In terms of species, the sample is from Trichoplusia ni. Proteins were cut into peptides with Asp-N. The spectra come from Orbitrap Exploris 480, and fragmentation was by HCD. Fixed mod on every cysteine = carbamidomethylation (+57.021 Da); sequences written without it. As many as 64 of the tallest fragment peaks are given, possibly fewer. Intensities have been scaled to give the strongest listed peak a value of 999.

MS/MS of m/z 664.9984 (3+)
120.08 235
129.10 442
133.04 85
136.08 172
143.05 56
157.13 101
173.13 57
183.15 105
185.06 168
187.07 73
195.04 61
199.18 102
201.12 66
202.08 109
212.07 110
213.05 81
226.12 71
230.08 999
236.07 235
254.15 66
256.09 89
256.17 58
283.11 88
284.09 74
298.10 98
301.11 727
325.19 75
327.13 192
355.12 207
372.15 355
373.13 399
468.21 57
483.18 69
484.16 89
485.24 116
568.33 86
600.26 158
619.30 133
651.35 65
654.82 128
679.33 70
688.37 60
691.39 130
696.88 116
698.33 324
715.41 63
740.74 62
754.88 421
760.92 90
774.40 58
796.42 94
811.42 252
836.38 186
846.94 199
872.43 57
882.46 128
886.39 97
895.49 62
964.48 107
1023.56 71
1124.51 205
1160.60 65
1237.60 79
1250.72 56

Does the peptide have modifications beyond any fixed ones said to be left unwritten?
No.

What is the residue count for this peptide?
The peptide is 18 residues long.

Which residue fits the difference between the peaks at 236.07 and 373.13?
Gap: 137.06 | Match: histidine (H) | Residue mass: 137.06

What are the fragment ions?
133.04 immonium C(cam)
173.13 internal-LS-CO
187.07 y3(2+)
201.12 internal-LS
202.08 a2
212.07 b2-H2O
213.05 b2-NH3
230.08 b2
236.07 y2
256.17 internal-AAL
283.11 b3-H2O
284.09 b3-NH3
298.10 internal-HC
301.11 b3
355.12 b4-NH3
372.15 b4
373.13 y3
468.21 b5-NH3
483.18 y4-H2O
484.16 y4-NH3
485.24 b5
600.26 y5
619.30 y10(2+)
654.82 y11(2+)
698.33 y12(2+)
754.88 y13(2+)
811.42 y14(2+)
836.38 y7
846.94 y15(2+)
882.46 y16(2+)
964.48 y8
1124.51 y9
1237.60 y10

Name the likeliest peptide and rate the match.
DNAALLSALCKHVVQHCG (confidence 99%)

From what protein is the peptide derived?
Protein purity of essence (LOC113494523, A0A7E5VK81), residues 1575 to 1592.

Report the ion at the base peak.
The signal at m/z 230.08 is annotated b2: the first 2 residues (DN), charge 1+.